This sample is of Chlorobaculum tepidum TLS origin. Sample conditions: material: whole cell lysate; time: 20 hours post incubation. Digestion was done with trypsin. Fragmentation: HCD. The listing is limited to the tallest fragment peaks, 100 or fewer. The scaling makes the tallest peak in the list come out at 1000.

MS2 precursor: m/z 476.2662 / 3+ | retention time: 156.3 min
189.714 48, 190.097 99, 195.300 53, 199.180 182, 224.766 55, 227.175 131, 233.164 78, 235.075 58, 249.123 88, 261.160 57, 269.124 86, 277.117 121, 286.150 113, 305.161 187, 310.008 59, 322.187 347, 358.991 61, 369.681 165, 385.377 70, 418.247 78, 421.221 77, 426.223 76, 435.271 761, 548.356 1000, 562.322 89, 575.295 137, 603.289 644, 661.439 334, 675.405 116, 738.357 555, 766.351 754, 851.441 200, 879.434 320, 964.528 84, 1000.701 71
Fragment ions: {"199.180": "internal LL-CO", "227.175": "internal LL", "233.164": "internal LF-CO", "261.160": "internal LF", "269.124": "b2-NH3+", "286.150": "b2+", "305.161": "y2-NH3+", "322.187": "y2+", "418.247": "y3-NH3+", "421.221": "a3+", "435.271": "y3+", "548.356": "y4+", "575.295": "a5+", "603.289": "b5+", "661.439": "y5+", "738.357": "a6+", "766.351": "b6+", "851.441": "a7+", "879.434": "b7+"}
Peptide: ERYPGYLLLFR 0.99
Modifications: none
Elemental formula: C69H103N17O16
Error: -0.1 ppm
Explained intensity: 82%
Backbone bonds with an ion: 6 of 10
Precursor neutral mass: 1425.777 Da